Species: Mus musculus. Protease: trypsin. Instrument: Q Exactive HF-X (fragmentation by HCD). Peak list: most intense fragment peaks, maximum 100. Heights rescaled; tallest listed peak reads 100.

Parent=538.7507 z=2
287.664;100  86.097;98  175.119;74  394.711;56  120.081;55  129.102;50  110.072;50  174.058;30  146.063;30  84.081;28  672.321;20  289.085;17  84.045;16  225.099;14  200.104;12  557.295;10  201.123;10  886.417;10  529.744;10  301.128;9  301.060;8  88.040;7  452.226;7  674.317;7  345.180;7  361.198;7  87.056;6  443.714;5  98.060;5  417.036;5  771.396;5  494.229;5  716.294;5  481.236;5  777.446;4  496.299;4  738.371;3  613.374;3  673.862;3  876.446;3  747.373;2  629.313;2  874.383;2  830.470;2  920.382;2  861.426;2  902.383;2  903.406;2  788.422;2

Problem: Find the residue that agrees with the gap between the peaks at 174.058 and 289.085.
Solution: The match is aspartate (D): gap 115.027, residue mass 115.027.

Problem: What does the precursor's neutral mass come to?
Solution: 1075.487 Da, i.e. (m/z − 1.00728) × 2.

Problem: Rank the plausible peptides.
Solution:
* (+42.01)-MDVDGRWR (confidence 99%)

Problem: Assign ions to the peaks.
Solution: 88.040 = imm. D, 146.063 = a1+, 174.058 = b1+, 175.119 = y1+, 287.664 = y4++, 289.085 = b2+, 345.180 = y5++, 361.198 = y2+, 394.711 = y6++, 443.714 = y7-NH3++, 452.226 = y7++, 529.744 = p-H2O++, 557.295 = y4-NH3+, 672.321 = y5-NH3+, 771.396 = y6-NH3+, 788.422 = y6+, 874.383 = a7+, 886.417 = y7-NH3+, 902.383 = b7+